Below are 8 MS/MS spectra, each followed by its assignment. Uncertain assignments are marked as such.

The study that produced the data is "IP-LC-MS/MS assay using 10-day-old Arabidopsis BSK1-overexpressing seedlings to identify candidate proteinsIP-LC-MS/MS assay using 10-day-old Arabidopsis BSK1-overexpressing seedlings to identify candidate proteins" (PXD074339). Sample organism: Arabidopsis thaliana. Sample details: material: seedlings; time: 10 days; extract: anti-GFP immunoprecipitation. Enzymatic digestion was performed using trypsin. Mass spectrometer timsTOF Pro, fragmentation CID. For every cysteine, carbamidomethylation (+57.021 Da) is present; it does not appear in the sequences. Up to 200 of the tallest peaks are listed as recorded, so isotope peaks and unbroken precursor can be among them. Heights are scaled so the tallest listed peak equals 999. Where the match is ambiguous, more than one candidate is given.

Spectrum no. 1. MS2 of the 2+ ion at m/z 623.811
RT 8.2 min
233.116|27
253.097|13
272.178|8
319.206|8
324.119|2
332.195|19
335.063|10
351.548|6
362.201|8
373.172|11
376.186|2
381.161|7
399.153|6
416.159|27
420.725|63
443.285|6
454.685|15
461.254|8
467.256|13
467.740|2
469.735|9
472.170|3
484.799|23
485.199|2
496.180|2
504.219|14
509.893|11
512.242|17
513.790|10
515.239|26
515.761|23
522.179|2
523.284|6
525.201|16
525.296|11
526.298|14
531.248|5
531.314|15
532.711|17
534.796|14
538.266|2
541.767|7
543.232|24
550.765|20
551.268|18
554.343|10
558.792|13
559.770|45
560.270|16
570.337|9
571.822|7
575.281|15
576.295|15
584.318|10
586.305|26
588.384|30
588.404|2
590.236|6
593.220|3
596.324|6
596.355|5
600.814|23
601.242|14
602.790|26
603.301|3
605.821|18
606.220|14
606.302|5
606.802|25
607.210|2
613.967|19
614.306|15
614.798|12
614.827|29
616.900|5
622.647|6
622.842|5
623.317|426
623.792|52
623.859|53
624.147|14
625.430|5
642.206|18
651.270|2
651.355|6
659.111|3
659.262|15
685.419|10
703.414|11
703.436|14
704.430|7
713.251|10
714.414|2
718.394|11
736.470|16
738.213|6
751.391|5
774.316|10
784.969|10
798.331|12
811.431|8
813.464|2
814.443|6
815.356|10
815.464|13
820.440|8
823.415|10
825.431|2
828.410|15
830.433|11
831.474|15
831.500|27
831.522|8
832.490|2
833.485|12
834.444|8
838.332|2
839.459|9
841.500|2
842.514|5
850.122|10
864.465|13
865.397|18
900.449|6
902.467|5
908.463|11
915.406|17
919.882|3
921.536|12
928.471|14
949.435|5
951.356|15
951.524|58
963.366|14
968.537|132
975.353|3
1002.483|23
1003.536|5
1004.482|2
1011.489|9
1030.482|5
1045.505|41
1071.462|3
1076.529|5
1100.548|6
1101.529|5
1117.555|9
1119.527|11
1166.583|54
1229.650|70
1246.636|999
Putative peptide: YDHQDRLTAK (very likely)
Peak assignments:
319.21  y3+
416.16  b3+
515.24  b8++
541.77  b9-H2O++
550.77  b9++
551.27  b9++ isotope
588.38  y5+
703.41  y6+
798.33  b6-NH3+
813.46  y7-H2O+
814.44  y7-NH3+
815.36  b6+
831.47  y7+
951.52  y8-NH3+
968.54  y8+
1011.49  b8-H2O+

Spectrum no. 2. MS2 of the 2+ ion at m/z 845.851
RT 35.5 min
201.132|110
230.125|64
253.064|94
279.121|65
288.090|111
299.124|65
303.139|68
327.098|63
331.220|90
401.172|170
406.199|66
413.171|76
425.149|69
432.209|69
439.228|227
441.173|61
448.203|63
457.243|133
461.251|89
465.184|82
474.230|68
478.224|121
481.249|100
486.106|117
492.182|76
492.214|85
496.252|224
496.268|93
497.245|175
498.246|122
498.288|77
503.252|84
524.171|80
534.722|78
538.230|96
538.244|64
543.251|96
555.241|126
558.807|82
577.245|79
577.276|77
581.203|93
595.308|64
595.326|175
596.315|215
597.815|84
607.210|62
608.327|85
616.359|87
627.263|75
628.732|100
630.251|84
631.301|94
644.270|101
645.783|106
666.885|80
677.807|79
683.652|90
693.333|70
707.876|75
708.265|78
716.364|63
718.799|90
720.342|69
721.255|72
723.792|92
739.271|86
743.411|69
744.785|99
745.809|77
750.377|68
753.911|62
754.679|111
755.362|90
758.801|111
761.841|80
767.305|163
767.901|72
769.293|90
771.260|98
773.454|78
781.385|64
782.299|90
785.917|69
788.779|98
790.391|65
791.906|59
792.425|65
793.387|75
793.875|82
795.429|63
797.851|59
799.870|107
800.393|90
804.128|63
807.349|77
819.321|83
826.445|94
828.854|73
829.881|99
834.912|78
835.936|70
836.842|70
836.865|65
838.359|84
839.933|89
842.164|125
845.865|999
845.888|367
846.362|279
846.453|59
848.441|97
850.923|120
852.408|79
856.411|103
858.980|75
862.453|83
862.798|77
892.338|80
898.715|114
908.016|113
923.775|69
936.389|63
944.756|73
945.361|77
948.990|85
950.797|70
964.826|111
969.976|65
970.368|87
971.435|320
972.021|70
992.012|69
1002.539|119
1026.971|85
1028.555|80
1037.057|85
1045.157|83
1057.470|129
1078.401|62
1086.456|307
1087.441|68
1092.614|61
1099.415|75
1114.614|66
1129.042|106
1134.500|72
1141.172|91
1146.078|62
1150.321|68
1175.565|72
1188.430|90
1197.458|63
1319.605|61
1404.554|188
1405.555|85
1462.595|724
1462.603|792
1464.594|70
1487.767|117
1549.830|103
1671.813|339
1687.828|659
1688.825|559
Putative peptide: DIGDGFDDTCVGYEK (toss-up)
Peak assignments:
401.17  b4+
478.22  y4-H2O+
534.72  y9-H2O++
595.31  y5+
836.84  precursor-H2O++
1086.46  y9+
1462.60  y13+

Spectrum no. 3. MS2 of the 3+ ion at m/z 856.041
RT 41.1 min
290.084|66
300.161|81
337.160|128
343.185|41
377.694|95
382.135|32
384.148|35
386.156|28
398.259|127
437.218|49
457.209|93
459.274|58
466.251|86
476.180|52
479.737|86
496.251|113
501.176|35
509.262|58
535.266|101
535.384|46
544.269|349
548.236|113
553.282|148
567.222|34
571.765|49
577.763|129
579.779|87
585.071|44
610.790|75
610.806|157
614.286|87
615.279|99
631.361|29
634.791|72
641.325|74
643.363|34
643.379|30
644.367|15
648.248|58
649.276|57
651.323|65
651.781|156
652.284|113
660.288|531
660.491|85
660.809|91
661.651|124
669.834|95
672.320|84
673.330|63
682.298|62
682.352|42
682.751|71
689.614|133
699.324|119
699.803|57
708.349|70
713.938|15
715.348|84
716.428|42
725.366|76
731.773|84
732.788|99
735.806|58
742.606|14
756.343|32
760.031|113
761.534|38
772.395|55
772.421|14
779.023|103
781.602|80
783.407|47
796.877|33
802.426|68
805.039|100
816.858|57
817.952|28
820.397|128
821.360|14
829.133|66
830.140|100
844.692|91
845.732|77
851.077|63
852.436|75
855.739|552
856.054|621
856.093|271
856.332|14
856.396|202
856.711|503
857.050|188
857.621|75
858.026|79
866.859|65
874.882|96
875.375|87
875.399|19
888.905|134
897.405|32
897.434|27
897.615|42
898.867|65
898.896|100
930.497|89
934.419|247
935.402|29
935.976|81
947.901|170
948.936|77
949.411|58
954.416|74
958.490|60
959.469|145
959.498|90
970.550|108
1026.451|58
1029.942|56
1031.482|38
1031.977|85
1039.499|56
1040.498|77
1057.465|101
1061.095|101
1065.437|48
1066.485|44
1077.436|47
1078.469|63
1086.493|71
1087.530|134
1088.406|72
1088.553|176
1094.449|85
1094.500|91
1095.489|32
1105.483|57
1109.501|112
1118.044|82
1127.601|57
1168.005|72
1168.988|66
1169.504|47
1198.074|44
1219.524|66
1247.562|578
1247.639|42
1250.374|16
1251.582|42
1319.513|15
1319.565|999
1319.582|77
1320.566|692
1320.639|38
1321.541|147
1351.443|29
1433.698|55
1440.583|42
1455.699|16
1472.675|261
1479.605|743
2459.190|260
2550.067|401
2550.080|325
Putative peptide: RQLTGSEWECPQCDFYNYGR (very likely)
Peak assignments:
386.16  int(CPQ)
398.26  b3+
535.27  b9-H2O++
544.27  b9++
615.28  b10-H2O++
643.36  b6+
644.37  b6+ isotope
648.25  int(PQCDF)
651.78  y10-NH3++
652.28  y10-NH3++ isotope
660.29  y10++
672.32  y5+
816.86  b13++
930.50  a8+
934.42  y7+
947.90  b15++
958.49  b8+
1077.44  y8-NH3+
1087.53  b9+
1094.45  y8+
1168.01  b18++
1247.56  b10+
1319.57  y10+
1320.57  y10+ isotope
1472.68  b12+
1479.61  y11+

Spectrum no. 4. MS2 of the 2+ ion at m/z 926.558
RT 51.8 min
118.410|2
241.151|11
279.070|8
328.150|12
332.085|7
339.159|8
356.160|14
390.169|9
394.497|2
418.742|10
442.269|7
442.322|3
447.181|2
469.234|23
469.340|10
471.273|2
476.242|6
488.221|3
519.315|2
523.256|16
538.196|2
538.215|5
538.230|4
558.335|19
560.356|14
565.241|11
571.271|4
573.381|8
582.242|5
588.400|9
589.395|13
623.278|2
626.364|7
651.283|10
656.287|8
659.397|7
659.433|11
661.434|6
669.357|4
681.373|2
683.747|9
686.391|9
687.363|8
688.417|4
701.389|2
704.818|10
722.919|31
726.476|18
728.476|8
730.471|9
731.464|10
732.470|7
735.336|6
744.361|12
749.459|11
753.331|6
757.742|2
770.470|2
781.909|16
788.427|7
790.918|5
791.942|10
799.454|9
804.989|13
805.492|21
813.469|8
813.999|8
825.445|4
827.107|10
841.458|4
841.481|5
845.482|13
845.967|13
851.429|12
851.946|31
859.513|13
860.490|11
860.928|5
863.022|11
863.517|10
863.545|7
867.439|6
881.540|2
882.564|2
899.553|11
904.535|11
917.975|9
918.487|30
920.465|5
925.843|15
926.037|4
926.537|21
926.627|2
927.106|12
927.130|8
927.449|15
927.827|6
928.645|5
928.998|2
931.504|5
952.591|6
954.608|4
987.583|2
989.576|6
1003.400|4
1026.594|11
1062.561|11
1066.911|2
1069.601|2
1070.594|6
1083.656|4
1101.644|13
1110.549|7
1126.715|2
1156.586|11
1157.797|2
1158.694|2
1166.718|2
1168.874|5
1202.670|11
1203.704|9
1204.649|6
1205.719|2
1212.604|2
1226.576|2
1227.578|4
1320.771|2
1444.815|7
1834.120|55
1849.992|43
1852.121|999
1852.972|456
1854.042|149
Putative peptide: RLSLTDIVIDINRVPK (toss-up); alternatively PLVDLTSRALARIIEGK (long shot)
More than one peptide fits the precursor and some of the fragments.
Peak assignments for the first candidate:
669.36  b6-NH3+
686.39  b6+
726.48  y6+
799.45  b7+
804.99  b14++
805.49  b14++ isotope
841.48  y7+
1166.72  y10+

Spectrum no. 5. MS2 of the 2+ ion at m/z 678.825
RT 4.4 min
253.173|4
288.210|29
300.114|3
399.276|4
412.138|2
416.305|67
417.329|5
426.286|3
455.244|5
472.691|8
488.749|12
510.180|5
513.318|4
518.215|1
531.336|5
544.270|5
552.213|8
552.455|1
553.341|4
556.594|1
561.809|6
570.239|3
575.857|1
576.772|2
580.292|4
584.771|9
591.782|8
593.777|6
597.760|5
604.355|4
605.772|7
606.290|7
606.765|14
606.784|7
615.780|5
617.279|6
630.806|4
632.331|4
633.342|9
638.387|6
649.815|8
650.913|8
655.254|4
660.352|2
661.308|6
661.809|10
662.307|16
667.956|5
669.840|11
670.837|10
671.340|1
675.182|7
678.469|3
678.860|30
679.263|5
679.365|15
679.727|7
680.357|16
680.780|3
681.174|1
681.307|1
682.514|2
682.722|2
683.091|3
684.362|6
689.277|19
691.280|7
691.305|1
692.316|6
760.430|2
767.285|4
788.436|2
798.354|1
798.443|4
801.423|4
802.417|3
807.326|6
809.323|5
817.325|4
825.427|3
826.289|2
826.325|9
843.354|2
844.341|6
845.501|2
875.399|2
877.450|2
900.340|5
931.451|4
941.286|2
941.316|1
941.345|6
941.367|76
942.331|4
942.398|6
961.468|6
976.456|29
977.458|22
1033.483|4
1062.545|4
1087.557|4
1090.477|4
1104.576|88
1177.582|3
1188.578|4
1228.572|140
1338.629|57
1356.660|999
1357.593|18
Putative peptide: HDCRQEDLRK (toss-up)
Peak assignments:
399.28  y3-NH3+
416.31  y3+
513.32  y4-H2O+
544.27  y8-NH3++
605.77  b9++
788.44  y6+
826.33  b6+
941.37  b7+
1104.58  y8+

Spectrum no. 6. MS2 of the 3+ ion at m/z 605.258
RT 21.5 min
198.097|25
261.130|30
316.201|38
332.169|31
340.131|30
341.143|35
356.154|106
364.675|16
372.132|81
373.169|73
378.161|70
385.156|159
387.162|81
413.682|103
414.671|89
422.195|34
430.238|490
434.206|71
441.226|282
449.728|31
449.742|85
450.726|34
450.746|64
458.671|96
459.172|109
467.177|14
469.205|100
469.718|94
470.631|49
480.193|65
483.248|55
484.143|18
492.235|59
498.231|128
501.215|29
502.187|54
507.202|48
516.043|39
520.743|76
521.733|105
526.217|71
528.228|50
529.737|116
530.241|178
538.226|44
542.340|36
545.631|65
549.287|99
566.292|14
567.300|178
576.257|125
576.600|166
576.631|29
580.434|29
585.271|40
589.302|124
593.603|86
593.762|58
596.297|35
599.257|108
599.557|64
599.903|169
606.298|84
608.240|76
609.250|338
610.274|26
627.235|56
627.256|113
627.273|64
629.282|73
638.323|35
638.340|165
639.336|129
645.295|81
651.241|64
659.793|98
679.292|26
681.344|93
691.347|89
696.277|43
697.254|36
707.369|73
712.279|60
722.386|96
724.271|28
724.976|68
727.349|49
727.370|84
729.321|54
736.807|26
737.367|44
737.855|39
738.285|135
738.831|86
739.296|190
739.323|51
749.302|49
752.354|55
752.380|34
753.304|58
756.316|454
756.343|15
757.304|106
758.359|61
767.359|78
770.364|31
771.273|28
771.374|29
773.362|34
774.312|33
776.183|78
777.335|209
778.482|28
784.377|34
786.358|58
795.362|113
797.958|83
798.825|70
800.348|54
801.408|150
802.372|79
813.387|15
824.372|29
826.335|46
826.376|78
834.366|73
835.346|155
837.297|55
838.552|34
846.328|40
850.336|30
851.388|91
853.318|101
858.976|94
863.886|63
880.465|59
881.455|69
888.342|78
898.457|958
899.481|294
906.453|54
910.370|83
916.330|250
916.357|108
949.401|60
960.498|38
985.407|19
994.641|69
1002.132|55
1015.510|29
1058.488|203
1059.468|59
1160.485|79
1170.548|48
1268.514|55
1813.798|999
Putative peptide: SHDWTECPYAHPGEK (toss-up)
Peak assignments:
340.13  b3+
430.24  y4+
449.73  y8++
458.67  b7++
459.17  b7++ isotope
507.20  b8++
520.74  y9-H2O++
526.22  b4+
529.74  y9++
549.29  y5-H2O+
567.30  y5+
585.27  y10-H2O++
599.26  precursor-H2O+++
609.25  b5-H2O+
627.26  b5+
638.32  y6+
729.32  y12-NH3++
738.29  b6-H2O+
756.32  b6+
784.38  y7-NH3+
801.41  y7+
863.89  y14++
888.34  a7+
898.46  y8+
916.33  b7+
1058.49  y9+

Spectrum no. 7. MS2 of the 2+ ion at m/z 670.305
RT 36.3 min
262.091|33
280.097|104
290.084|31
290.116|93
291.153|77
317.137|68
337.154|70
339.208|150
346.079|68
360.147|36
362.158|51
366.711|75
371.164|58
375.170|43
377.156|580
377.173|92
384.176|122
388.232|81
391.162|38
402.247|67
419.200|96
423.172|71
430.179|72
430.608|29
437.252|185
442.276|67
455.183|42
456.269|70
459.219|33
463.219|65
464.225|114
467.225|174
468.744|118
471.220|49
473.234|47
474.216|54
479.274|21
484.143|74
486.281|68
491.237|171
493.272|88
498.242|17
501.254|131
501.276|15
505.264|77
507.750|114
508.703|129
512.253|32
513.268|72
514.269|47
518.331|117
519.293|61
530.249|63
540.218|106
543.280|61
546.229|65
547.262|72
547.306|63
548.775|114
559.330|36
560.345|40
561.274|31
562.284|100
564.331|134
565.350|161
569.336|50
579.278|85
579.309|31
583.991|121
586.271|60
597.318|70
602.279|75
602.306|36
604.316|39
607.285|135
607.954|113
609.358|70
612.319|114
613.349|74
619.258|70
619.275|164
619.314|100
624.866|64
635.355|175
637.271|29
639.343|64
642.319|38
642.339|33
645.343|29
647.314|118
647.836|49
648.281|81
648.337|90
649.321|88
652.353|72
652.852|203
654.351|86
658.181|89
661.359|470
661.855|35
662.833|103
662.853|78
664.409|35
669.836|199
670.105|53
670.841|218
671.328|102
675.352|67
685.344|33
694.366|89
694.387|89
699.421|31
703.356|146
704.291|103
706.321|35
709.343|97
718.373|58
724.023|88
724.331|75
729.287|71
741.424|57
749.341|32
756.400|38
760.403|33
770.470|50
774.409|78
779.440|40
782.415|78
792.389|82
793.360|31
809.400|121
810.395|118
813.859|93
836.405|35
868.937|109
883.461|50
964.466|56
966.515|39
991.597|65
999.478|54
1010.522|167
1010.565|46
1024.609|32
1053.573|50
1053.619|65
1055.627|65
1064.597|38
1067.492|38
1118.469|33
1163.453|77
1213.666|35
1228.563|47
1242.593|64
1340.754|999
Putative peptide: TLATCGVPYPTC (very likely)
Peak assignments:
262.09  y2-H2O+
280.10  y2+
377.16  y3+
540.22  y4+
547.26  b5+
586.27  b6-H2O+
619.26  y5-H2O+
637.27  y5+
685.34  b7-H2O+
703.36  b7+
793.36  y7+

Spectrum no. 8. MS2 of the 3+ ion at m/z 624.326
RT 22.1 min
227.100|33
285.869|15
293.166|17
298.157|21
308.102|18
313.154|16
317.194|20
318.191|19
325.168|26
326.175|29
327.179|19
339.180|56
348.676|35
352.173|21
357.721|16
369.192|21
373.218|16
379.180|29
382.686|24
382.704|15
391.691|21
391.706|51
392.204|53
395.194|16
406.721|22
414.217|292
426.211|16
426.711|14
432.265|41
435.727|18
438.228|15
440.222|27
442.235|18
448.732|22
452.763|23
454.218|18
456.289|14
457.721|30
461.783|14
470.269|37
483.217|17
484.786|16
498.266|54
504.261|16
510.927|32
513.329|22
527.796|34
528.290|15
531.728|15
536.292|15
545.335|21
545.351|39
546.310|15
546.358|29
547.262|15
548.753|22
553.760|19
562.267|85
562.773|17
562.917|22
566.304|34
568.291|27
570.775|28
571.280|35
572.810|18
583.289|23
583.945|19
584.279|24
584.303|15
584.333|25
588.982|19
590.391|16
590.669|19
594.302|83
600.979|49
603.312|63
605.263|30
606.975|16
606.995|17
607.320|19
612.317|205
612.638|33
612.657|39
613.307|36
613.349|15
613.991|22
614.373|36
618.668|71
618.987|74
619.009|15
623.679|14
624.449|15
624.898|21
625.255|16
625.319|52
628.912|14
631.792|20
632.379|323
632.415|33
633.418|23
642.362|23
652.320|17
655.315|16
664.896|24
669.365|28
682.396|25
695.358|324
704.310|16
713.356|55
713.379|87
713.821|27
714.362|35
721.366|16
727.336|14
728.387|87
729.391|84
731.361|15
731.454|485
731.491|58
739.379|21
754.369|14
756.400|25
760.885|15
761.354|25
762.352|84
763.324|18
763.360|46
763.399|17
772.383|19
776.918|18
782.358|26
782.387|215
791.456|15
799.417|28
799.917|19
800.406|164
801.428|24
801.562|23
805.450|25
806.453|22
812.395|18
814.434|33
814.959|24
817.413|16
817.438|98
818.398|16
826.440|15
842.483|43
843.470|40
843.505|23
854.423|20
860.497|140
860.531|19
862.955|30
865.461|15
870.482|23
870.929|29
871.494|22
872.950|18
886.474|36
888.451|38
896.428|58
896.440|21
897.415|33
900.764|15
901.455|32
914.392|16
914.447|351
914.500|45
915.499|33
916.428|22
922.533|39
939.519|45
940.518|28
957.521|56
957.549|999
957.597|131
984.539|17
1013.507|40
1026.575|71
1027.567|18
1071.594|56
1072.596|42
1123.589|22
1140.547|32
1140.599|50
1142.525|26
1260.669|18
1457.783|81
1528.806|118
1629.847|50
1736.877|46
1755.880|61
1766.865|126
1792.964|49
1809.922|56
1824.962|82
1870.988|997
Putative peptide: (+42.01)-RTNPTTSNPEVSIREK (near certain)
Peak assignments:
313.15  int(TNP)
326.18  int(PEV)
348.68  b6-NH3++
357.72  y6-NH3++
391.71  b7-H2O++
414.22  b3+
432.27  y3+
440.22  int(NPEV)
457.72  b8++
470.27  y8-H2O++
527.80  y9-NH3++
536.29  y9++
545.35  y4+
546.36  y4+ isotope
562.27  b10-NH3++
562.77  b10-NH3++ isotope
570.78  b10++
571.28  b10++ isotope
594.30  b5-H2O+
612.32  b5+
614.37  y5-H2O+
618.67  precursor-NH3+++
632.38  y5+
655.32  b12-NH3++
682.40  int(PEVSIR)
695.36  b6-H2O+
713.36  b6+
714.36  b6+ isotope
731.45  y6+
782.39  b7-H2O+
800.41  b7+
842.48  y7-H2O+
843.47  y7-NH3+
854.42  b15-NH3++
860.50  y7+
862.96  b15++
896.43  b8-H2O+
897.42  b8-NH3+
914.45  b8+
957.55  y8+
1071.59  y9+
1072.60  y9+ isotope
1140.55  b10+
1140.60  y10-H2O+
1457.78  y13+
1870.99  precursor+